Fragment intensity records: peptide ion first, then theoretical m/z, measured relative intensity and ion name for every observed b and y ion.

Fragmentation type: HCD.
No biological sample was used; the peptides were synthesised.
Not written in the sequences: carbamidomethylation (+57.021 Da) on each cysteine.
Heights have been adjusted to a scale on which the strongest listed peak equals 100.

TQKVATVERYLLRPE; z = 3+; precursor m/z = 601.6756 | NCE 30
```text
148.060 = 7 (y1)
230.114 = 31 (b2)
245.113 = 4 (y2)
358.208 = 3 (b3)
457.277 = 7 (b4)
473.777 = 2 (y7 2+)
514.298 = 2 (y4)
528.314 = 1 (b5)
538.298 = 2 (y8 2+)
587.833 = 2 (y9 2+)
627.382 = 1 (y5)
629.362 = 1 (b6)
638.356 = 9 (y10 2+)
645.364 = 1 (b11 2+)
673.875 = 50 (y11 2+)
701.906 = 1 (b12 2+)
723.409 = 72 (y12 2+)
787.457 = 100 (y13 2+)
790.446 = 1 (y6)
851.486 = 2 (y14 2+)
857.473 = 2 (b8)
```

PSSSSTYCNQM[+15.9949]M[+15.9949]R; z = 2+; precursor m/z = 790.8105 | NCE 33
```text
175.119 = 26 (y1)
185.092 = 100 (b2)
272.124 = 51 (b3)
322.154 = 18 (y2)
359.156 = 39 (b4)
446.188 = 14 (b5)
469.190 = 20 (y3)
597.248 = 20 (y4)
710.299 = 13 (b7)
711.291 = 43 (y5)
871.322 = 78 (y6)
1034.385 = 66 (y7)
1135.433 = 42 (y8)
1222.465 = 43 (y9)
1309.497 = 27 (y10)
1396.529 = 40 (y11)
1483.561 = 23 (y12)
```

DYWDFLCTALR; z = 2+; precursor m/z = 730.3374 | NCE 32
```text
175.119 = 16 (y1)
279.098 = 18 (b2)
288.203 = 10 (y2)
359.240 = 8 (y3)
440.739 = 1 (y7 2+)
460.288 = 20 (y4)
465.177 = 9 (b3)
580.204 = 11 (b4)
591.292 = 1 (y9 2+)
620.318 = 67 (y5)
727.272 = 5 (b5)
733.403 = 63 (y6)
880.471 = 69 (y7)
995.498 = 100 (y8)
1181.577 = 35 (y9)
```

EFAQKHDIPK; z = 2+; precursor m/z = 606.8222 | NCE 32
```text
147.113 = 15 (y1)
244.166 = 100 (y2)
277.118 = 9 (b2)
348.155 = 4 (b3)
357.250 = 12 (y3)
369.219 = 1 (y6 2+)
428.701 = 3 (b7 2+)
433.248 = 1 (y7 2+)
468.767 = 11 (y8 2+)
472.277 = 4 (y4)
476.214 = 3 (b4)
485.243 = 1 (b8 2+)
533.769 = 4 (b9 2+)
542.301 = 8 (y9 2+)
604.309 = 3 (b5)
609.336 = 12 (y5)
737.430 = 9 (y6)
741.368 = 1 (b6)
856.395 = 17 (b7)
865.489 = 4 (y7)
936.526 = 9 (y8)
969.479 = 24 (b8)
1066.532 = 2 (b9)
```